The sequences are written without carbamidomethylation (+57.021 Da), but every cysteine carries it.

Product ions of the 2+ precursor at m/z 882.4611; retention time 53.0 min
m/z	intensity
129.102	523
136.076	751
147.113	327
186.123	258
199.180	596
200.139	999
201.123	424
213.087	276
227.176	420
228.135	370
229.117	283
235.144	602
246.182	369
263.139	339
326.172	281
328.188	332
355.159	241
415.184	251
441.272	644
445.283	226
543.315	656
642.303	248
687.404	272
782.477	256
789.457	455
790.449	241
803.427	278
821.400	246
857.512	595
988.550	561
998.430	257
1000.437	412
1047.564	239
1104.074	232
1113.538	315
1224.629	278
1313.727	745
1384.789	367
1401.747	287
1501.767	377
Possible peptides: {"VYTSPDIMGIELGGALK": "fairly high"}
Calculated monoisotopic mass: 1762.9175 Da
Mass error: -5.6 ppm
Matched intensity: 37%
Bond coverage: 7 of 16
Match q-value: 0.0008
Protein match: Glycerol-3-phosphate dehydrogenase [NAD(P)+] (gpsA, B0MEA8)
Position in protein: 173-189
Taxon: Anaerostipes caccae
Order taken from the database: V1-Y2, T3-S4, P5-I7, G9-I10, E11-L12, G13-L16
Annotated peaks: y1 +K 147.113 | y5 445.283 | y7 +EL 687.404 | y9 +GI 857.512 | y10 +M 988.550 | y13 +PDI 1313.727 | b2 +VY 263.139 | y1-H2O 129.102 | y8-H2O 782.477 | a2 235.144 | LGG internal 228.135 | PDI internal 326.172 | Imm-Y 136.076

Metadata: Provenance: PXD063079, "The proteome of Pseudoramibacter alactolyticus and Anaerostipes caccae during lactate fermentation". The study's record names Anaerostipes caccae and Pseudoramibacter alactolyticus. Proteomics of the chain-elongating bacteria Pseudoramibacter alactolyticus and Anaerostipes caccae grown on lactate with added acetate. For P. alactolyticus, the effect of leaving out acetate on the soluble proteome was also tested by comparing cultures grown on lactate with and without acetate. Experimental condition: material: cells; time: mid-exponential phase. The digesting enzyme was trypsin. Precursors were fragmented using HCD; instrument: Q Exactive.